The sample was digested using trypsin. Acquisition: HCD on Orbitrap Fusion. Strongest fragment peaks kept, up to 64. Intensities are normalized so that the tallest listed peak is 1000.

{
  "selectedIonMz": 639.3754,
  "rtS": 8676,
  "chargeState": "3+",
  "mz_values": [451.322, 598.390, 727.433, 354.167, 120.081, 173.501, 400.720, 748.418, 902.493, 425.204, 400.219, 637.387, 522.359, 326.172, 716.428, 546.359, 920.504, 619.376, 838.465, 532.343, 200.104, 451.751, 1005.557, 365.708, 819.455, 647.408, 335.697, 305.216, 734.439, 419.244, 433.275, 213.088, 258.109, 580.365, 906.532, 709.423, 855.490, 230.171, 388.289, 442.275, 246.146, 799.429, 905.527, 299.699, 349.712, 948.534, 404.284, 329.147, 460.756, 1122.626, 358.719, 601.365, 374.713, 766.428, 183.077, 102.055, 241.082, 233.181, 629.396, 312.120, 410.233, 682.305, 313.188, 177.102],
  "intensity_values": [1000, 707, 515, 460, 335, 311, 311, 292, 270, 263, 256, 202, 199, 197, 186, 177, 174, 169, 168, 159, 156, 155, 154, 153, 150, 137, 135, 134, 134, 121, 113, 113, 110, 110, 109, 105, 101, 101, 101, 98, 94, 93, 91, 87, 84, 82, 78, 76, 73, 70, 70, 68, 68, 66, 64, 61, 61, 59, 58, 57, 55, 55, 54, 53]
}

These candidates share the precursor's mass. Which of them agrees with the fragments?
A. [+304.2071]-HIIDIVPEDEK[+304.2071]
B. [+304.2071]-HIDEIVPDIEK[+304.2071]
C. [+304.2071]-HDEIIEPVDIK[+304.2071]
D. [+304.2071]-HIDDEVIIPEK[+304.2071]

Best fit: B
Matching the b and y ions to the spectrum gives 3 for A, 7 for B, 4 for C and 4 for D.

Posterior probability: 90%
Annotated peaks: 451.322 y1; 580.365 y2; 905.527 y5; 442.275 b1; 335.697 b3++; 799.429 b4; 400.219 b4++; 102.055 imm. E; 305.216 tag ion